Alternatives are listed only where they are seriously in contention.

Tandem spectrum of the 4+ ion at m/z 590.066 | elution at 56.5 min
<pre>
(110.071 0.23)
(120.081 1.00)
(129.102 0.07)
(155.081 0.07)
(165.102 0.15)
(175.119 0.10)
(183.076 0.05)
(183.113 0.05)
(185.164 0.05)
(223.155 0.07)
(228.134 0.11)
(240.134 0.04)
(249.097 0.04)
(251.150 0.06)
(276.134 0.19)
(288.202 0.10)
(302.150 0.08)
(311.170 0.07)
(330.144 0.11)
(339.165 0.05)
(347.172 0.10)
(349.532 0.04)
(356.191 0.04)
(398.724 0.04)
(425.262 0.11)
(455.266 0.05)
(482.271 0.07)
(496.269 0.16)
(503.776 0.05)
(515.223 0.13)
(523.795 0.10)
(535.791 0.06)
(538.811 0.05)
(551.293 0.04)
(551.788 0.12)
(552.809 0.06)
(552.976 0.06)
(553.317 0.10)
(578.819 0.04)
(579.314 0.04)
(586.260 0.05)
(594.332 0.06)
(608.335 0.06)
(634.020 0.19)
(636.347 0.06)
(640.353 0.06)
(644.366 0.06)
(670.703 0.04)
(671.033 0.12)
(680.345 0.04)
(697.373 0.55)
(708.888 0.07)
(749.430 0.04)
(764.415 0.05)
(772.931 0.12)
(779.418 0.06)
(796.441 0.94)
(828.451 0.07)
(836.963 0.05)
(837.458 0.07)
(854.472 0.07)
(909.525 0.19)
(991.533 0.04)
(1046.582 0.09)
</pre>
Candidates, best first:
1. (-17.03)-QAFQGAVQKELQHIVGSQHIR | confident, 99%
Theoretical neutral mass: 2356.2400 Da; Organism: Homo sapiens; Neutral mass: 2356.235 Da
Fragment annotation:
- 110.071: Imm-H
- 120.081: Imm-F
- 155.081: a_2
- 175.119: y_1
- 183.076: b_2
- 223.155: int HI-CO
- 228.134: int VQ
- 251.150: int HI
- 276.134: int FQ
- 288.202: y_2
- 302.150: a_3
- 330.144: b_3
- 347.172: int AFQ
- 349.532: y_9+++
- 356.191: int QGAV
- 398.724: y_7++
- 425.262: y_3
- 455.266: y_8++
- 515.223: b_5
- 523.795: y_9++
- 553.317: y_4
- 578.819: y_10-H2O++
- 579.314: y_10-NH3++
- 586.260: b_6
- 634.020: y_17+++
- 640.353: y_5
- 644.366: y_11++
- 680.345: y_6-NH3
- 697.373: y_6
- 708.888: y_12++
- 764.415: y_13-NH3++
- 772.931: y_13++
- 779.418: y_7-NH3
- 796.441: y_7
- 828.451: y_14-NH3++
- 836.963: y_14++
- 837.458: y_14++ isotope
- 909.525: y_8
- 1046.582: y_9

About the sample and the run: The sample derives from Homo sapiens. Peptides were generated by digestion with trypsin. Ions fragmented via HCD.